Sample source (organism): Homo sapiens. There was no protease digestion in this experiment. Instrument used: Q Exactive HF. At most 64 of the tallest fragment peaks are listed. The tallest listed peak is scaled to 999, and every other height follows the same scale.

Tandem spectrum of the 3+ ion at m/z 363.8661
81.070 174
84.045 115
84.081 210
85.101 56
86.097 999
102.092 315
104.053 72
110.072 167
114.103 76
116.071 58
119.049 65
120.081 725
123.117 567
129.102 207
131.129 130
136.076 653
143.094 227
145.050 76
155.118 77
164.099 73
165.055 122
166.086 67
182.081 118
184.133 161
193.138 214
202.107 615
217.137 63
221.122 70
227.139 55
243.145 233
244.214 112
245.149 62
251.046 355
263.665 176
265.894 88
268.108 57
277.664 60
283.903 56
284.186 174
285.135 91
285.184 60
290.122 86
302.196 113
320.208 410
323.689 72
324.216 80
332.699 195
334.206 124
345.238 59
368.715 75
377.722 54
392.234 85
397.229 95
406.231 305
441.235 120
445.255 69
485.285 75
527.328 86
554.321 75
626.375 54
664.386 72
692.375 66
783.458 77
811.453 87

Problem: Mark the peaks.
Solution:
182.081  y1 +Y
285.135  b2 +FH
441.235  b3 +R
221.122  b3++
554.321  b4 +L
277.664  b4++
334.206  b5++ +L
377.722  b6++ +S
811.453  b7 +G
406.231  b7++
368.715  b6-H2O++
397.229  b7-H2O++
783.458  a7
86.097  Imm-L/I
110.072  Imm-H
120.081  Imm-F
136.076  Imm-Y

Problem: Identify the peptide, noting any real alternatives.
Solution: FHRLLSGPY
Estimated confidence: 0.99

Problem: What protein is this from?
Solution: Basement membrane-specific heparan sulfate proteoglycan core protein (HSPG2, P98160), residues 981 to 989.

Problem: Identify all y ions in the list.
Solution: y1.

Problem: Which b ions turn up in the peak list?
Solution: b2, b3, b4, b5, b6 and b7.